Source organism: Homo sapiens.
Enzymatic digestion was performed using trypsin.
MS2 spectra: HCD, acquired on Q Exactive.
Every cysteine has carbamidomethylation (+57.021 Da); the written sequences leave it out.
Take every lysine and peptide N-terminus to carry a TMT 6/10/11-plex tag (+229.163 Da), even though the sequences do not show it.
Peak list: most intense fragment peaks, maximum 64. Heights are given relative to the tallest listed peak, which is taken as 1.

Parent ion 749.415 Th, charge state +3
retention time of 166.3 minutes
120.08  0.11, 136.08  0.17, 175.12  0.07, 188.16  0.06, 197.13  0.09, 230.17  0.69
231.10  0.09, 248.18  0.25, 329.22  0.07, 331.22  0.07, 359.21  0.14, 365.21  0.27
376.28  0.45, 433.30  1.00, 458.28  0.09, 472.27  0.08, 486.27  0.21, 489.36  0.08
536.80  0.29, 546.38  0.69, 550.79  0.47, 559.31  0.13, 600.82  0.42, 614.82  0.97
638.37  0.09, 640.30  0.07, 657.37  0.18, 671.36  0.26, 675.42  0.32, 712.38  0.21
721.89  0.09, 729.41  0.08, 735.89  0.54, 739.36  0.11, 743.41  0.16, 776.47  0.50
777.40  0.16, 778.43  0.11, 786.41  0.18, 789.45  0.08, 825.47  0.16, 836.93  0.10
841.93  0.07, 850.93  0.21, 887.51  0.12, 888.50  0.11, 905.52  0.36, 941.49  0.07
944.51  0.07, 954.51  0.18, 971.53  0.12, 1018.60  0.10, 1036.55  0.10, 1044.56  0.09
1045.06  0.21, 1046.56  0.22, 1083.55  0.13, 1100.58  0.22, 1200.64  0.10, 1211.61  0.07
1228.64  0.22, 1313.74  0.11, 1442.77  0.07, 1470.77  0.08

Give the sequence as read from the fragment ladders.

The neutral mass is 2245.223 Da for the 3+ precursor at m/z 749.415.

y series, C-terminal end first, starting from the mass of water plus a proton (19.018):
y1 376.28: +357.26 = K(+229.16)
y2 433.30: +57.02 = G
y3 546.38: +113.08 = L/I
y4 675.42: +129.04 = E
y5 776.47: +101.05 = T
y6 905.52: +129.05 = E
y7 1018.60: +113.08 = L/I
Taking the last y ion from MH+ leaves 1227.63 = a gap of unknown composition

b series, reading in from the N-terminus, initial value a proton (1.007):
b1 359.21: +358.20 = E with the terminal +229.16
b2 458.28: +99.07 = V
b4 729.41: +271.13 = possibly D + R (order not shown)
b6 971.53: +242.12 = possibly E + L/I, or N + Q (order not shown)
b7 1100.58: +129.05 = E
b8 1228.64: +128.06 = Q
b10 1470.77: +242.13 = possibly E + L/I (order not shown)

Combined: EV{271.13}{242.12}EQLETELGK. These steps give only the mass of each gap. Mass does not tell L from I, so L stands for either.

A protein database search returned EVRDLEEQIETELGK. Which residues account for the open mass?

RD weighs 271.128, for the gap of 271.13.
LE weighs 242.127, for the gap of 242.12.
The whole peptide comes to 2245.221 Da, against 2245.223 measured.

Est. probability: 0.99
What each peak is: cleaved tag 230.17; internal ET 231.10; a1+ 331.22; b1+ 359.21; b4++ 365.21; y1+ 376.28; y2+ 433.30; b2+ 458.28; b6++ 486.27; y3+ 546.38; b7++ 550.79; b8++ 614.82; b9++ 671.36; y4+ 675.42; b4-NH3+ 712.38; b4+ 729.41; b10++ 735.89; precursor-H2O+++ 743.41; y5+ 776.47; b11-H2O++ 777.40; b11++ 786.41; b5-NH3+ 825.47; b12-H2O++ 841.93; b12++ 850.93; y6-H2O+ 887.51; y6-NH3+ 888.50; y6+ 905.52; y14++ 944.51; b6-NH3+ 954.51; b6+ 971.53; y7+ 1018.60; b7-NH3+ 1083.55; b7+ 1100.58; a8+ 1200.64; b8-NH3+ 1211.61; b8+ 1228.64; a10+ 1442.77; b10+ 1470.77